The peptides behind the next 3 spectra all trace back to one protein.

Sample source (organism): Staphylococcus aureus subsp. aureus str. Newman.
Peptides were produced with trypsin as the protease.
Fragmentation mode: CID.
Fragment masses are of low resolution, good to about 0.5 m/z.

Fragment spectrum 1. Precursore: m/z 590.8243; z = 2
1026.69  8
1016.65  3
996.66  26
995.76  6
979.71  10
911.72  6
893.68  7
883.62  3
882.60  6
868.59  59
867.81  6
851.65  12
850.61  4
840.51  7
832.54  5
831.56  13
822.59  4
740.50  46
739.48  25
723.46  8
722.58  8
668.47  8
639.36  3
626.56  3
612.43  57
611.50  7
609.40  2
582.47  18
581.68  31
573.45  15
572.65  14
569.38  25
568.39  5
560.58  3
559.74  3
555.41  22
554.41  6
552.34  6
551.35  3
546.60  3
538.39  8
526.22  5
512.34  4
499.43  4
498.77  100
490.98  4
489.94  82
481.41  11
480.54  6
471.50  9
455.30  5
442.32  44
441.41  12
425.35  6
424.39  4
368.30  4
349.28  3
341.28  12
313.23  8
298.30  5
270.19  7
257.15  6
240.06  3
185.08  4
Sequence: ALQQQGLTADK(+8.01)
Confidence: 0.99
Peaks accounted for: {"b2": 185.08, "y2": 270.19, "b3": 313.23, "y3": 341.28, "y4-17": 425.35, "b4": 441.41, "y4": 442.32, "y9-18^2+": 489.94, "y9^2+": 498.77, "y5-17": 538.39, "b5-18": 551.35, "b5-17": 552.34, "y5": 555.41, "b5": 569.38, "prec-18^2+": 581.68, "b6-17": 609.40, "y6": 612.43, "b7": 739.48, "y7": 740.50, "b8-18": 822.59, "b8": 840.51, "y8-18": 850.61, "y8": 868.59, "b9": 911.72, "y9": 996.66, "b10": 1026.69}

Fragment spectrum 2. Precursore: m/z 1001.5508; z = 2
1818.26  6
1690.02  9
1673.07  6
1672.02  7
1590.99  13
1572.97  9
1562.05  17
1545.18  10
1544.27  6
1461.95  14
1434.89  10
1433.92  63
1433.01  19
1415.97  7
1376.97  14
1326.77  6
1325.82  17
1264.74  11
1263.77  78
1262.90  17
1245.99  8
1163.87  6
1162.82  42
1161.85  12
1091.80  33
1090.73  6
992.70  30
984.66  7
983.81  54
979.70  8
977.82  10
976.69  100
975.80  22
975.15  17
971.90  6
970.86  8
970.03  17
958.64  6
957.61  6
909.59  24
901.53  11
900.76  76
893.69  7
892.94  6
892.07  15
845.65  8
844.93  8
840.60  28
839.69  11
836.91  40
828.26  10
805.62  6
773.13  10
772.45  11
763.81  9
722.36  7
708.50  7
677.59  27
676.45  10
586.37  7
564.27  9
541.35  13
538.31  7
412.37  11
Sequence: ALQQQGLTADK(+8.01)YK(+8.01)ENLR(+10.01)
Confidence: 0.99
Peaks accounted for: {"y3": 412.37, "y4": 541.35, "y5": 677.59, "y12-18^2+": 708.50, "y6 or b8": 840.60, "y14^2+": 845.65, "b9-18": 893.69, "y15-18^2+ or b16-18^2+": 900.76, "y15^2+ or b16^2+": 909.59, "y7-18": 958.64, "y7": 976.69, "y7 isotope": 977.82, "prec-18^2+": 992.70, "y8": 1091.80, "y9": 1162.82, "y9 isotope": 1163.87, "y10": 1263.77, "y10 isotope": 1264.74, "b12": 1325.82, "b12 isotope": 1326.77, "y11": 1376.97, "y12-18": 1415.97, "y12": 1433.92, "y12 isotope": 1434.89, "b13": 1461.95, "y13": 1562.05, "b14-18": 1572.97, "b14": 1590.99, "y14-18": 1672.02, "y14": 1690.02}

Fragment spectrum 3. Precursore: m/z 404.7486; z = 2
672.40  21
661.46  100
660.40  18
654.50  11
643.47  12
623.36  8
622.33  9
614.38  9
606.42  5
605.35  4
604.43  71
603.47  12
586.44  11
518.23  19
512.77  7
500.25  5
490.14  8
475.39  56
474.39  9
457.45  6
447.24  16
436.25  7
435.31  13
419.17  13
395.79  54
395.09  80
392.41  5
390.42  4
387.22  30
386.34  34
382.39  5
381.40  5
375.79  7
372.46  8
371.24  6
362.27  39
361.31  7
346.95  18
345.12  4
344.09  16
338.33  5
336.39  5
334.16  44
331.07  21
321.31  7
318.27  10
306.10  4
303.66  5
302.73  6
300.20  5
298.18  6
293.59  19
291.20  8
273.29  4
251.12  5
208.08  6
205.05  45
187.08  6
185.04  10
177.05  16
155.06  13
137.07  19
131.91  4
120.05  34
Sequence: FGEIAK(+8.01)K(+8.01)
Confidence: 0.99
Peaks accounted for: {"y1-18": 137.07, "y1": 155.06, "a2": 177.05, "b2-18": 187.08, "b2": 205.05, "y2-18": 273.29, "y2": 291.20, "y5^2+": 302.73, "a3": 306.10, "b3": 334.16, "y3": 362.27, "prec-18^2+": 395.79, "b4": 447.24, "y4": 475.39, "b5-18": 500.25, "b5": 518.23, "y5-18": 586.44, "y5": 604.43, "y5 isotope": 605.35, "y6-18": 643.47, "b6": 654.50, "y6": 661.46}

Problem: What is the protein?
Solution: Foldase protein PrsA (prsA, A6QI23).

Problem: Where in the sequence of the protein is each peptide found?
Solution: ALQQQGLTADK (101-111), ALQQQGLTADKYKENLR (101-117), FGEIAKK (184-190).

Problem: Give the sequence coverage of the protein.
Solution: The peptides include 24 of the 320 residues of the protein (8%).